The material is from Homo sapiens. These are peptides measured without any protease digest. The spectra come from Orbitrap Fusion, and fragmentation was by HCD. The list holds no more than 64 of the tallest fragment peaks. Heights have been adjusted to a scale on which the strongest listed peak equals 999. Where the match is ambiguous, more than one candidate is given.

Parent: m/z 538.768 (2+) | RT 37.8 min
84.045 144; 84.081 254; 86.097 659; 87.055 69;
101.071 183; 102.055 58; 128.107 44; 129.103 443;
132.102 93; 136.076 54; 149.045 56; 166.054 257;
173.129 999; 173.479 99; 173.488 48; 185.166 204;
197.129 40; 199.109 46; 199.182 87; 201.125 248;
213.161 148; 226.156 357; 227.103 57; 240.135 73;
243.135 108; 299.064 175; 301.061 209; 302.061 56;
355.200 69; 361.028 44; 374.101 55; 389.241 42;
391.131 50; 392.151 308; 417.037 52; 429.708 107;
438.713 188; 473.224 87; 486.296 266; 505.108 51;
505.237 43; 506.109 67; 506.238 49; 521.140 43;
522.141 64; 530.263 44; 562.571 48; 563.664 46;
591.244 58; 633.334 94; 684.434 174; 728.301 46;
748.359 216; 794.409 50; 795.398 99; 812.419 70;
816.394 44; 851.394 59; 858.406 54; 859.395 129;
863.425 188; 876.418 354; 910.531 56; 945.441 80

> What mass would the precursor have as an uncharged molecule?
1075.521 Da, found by subtracting 1.00728 from the m/z and multiplying the difference by 2.

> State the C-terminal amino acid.
That is leucine or isoleucine (L/I).

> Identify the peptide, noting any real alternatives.
- SLQDM[+15.9949]PKEL (99%)

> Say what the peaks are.
Imm-E-H2O: 84.05
Imm-K-NH3: 84.08
Imm-L/I: 86.10
Imm-Q: 101.07
Imm-E: 102.06
y1: 132.10
a2: 173.13
b2: 201.13
int. PK: 226.16
y2-H2O: 243.14
int. PKE: 355.20
y3: 389.24
int. QDM[+15.9949]: 391.13
y7-H2O++: 429.71
y7++: 438.71
b8++: 473.22
y4: 486.30
precursor-NH3++: 530.26
b5: 591.24
y5: 633.33
y6: 748.36
y7-CH4SO: 812.42
b7: 816.39
y7-H2O: 858.41
y7-NH3: 859.40
y7: 876.42
b8: 945.44

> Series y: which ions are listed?
y1, y3, y4, y5, y6 and y7.